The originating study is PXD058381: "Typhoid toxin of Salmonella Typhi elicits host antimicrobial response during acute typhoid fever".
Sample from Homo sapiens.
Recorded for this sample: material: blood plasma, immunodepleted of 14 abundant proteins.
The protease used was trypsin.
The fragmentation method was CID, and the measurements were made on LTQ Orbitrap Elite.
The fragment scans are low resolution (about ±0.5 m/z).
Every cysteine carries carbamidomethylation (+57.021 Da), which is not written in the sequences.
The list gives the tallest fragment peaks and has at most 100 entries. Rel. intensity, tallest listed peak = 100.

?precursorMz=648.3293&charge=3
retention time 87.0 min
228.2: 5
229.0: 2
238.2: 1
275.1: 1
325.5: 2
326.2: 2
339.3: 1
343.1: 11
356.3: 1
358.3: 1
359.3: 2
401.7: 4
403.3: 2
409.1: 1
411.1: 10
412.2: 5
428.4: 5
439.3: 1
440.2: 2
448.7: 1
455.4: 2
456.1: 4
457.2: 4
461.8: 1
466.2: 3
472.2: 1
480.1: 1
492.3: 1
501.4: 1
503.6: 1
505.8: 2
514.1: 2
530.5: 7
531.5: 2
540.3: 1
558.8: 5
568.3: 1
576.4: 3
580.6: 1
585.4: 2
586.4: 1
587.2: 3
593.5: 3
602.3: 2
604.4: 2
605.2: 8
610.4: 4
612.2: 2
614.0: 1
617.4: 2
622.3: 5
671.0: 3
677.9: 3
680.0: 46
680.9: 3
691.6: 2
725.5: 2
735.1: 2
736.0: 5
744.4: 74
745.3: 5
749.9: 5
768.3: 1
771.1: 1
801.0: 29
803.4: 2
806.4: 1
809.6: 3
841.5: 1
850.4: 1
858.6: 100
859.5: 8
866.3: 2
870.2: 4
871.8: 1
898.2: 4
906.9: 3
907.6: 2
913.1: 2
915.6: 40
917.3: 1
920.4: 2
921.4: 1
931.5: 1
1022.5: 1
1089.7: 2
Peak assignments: y3 at 359.3, y7 2+ at 401.7, y8 2+ at 466.2, y9 2+ at 530.5, y11 2+ at 622.3, y12 2+ at 680.0, y13 2+ at 744.4, y14 2+ at 801.0, y15 2+ at 858.6, y16 2+ at 915.6, b3 at 343.1, b3-NH3 at 326.2
Candidate peptides:
1. LNDLEDALQQ(deam)AKEDLAR | leaning
2. LNDLEDALQ(deam)QAKEDLAR | doubtful
Protein match: Keratin, type II cytoskeletal 1 (KRT1, P04264)
Precursor neutral mass: 1941.966 Da